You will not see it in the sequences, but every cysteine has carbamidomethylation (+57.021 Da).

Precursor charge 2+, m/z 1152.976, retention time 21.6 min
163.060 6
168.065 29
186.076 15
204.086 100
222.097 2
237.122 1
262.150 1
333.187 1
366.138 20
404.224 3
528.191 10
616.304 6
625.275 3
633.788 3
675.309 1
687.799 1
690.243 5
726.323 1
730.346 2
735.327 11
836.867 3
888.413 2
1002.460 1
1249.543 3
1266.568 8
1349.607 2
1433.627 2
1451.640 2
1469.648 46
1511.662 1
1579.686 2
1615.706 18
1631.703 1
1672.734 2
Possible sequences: {"TYN(HexNAc2Hex3Fuc1)GTNPDAASR": "fairly confident, 90%"}
Molecular formula: C91H145N19O50 | Explained intensity: 89% | From protein: Tetraspanin-3 (TSPAN3, O60637) | Residues: 125-136 | Organism: Homo sapiens
Fragment ions: 262.150 (y2); 333.187 (y3); 404.224 (y4); 616.304 (y6); 730.346 (y7); 888.413 (y9); 1002.460 (y10); 237.122 (a2); 168.065 (HexNAc-2H2O oxonium); 186.076 (HexNAc-H2O oxonium); 204.086 (HexNAc oxonium); 366.138 (HexHexNAc oxonium); 528.191 (Hex2HexNAc oxonium); 633.788 (Y0²⁺); 735.327 (Y1²⁺); 836.867 (Y2²⁺); 1266.568 (Y0); 1469.648 (Y1); 1615.706 (Y1+Fuc); 1672.734 (Y2)

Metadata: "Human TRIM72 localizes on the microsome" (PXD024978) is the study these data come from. The sample material stems from Homo sapiens. The study asks which vesicles human TRIM72 binds when it is overexpressed in cells. Strep-tagged human TRIM72 was expressed in HEK293T cells and affinity purified, and the microvesicle-containing size exclusion fraction was profiled by proteomics, followed by gene ontology analysis. There is one run and no group comparison. Sample conditions: strain: HEK293T; material: TRIM72-bound microvesicle fraction (size exclusion chromatography); genotype: overexpression of 2xStrep-tagged human TRIM72; time: 48 h after transfection; extract: streptactin affinity purification and size exclusion fraction, FASP digest. Protease used: trypsin. The peptide ions were fragmented by HCD; the mass spectrometer was Q Exactive.